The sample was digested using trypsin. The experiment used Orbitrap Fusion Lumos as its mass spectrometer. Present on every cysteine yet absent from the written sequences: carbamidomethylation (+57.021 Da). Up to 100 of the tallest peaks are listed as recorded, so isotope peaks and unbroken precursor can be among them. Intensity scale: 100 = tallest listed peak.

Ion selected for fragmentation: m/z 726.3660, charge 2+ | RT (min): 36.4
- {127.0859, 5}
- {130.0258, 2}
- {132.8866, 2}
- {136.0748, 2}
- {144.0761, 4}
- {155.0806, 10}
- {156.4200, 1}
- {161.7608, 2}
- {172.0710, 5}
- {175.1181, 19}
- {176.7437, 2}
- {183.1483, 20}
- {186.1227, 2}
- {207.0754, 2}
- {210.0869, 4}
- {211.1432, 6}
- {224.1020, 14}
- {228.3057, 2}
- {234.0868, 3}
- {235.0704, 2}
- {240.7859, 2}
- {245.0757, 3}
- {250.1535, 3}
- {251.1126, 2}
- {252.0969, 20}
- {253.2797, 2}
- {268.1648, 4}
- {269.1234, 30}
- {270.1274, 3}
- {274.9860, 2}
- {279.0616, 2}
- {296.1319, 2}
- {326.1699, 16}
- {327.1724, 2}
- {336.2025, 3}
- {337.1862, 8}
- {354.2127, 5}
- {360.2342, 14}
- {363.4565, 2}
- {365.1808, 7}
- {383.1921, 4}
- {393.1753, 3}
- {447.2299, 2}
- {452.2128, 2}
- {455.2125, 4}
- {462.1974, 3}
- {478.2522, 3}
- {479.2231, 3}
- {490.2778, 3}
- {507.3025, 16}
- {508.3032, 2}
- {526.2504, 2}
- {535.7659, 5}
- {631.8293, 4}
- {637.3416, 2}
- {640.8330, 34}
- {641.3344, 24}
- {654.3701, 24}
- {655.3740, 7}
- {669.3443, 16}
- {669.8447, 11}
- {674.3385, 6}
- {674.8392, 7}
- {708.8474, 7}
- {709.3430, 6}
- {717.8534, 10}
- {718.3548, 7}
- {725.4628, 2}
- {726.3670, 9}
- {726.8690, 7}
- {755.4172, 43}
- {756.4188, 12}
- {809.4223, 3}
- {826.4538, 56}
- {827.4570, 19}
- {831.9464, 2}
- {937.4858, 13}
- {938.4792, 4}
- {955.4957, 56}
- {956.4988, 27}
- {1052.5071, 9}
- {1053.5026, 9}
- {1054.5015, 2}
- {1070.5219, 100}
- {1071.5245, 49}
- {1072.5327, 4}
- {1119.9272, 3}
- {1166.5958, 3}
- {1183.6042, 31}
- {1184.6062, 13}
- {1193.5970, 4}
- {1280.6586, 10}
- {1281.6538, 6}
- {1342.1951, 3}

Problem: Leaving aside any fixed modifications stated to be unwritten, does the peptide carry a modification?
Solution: None.

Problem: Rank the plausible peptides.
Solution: NGPLDEATFFGKR
Certainty: very high, 99%
Close rivals: none close

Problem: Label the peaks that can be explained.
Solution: 1070.5219 = y9, 955.4957 = y8, 826.4538 = y7, 1071.5245 = y9 iso1, 755.4172 = y6, 640.8330 = y11^2, 1183.6042 = y10, 269.1234 = b3, 956.4988 = y8 iso1, 654.3701 = y5, 641.3344 = y11^2 iso1, 183.1483 = internal-PL-CO, 252.0969 = b3-NH3, 175.1181 = y1, 827.4570 = y7 iso1, 507.3025 = y4, 669.3443 = y12^2, 326.1699 = internal-PLD, 360.2342 = y3, 937.4858 = y8-H2O, 1184.6062 = y10 iso1, 756.4188 = y6 iso1, 669.8447 = y12^2 iso1, 155.0806 = internal-GP, 717.8534 = parent-NH3^2, 1280.6586 = y11, 1052.5071 = y9-H2O, 726.3670 = parent^2, 1053.5026 = y9-H2O iso1, 655.3740 = y5 iso1, 726.8690 = parent^2 iso1, 718.3548 = parent-NH3^2 iso1, 365.1808 = b4-NH3, 211.1432 = internal-PL, 1281.6538 = y11 iso1, 535.7659 = y9^2, 127.0859 = internal-GP-CO, 172.0710 = b2, 383.1921 = internal-GPLD, 631.8293 = y11-H2O^2, 268.1648 = internal-GPL, 144.0761 = a2, 455.2125 = internal-PLDE, 1072.5327 = y9 iso2, 245.0757 = internal-DE, 809.4223 = y7-NH3, 479.2231 = b5-H2O, 490.2778 = y4-NH3, 478.2522 = y8^2, 270.1274 = b3 iso1, 526.2504 = internal-PLDEA, 327.1724 = internal-PLD iso1, 508.3032 = y4 iso1, 1054.5015 = y9-H2O iso2, 186.1227 = internal-GK, 251.1126 = b3-H2O, 637.3416 = y5-NH3

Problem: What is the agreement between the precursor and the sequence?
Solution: Calculated m/z 726.3675 implies an error of -2.1 ppm.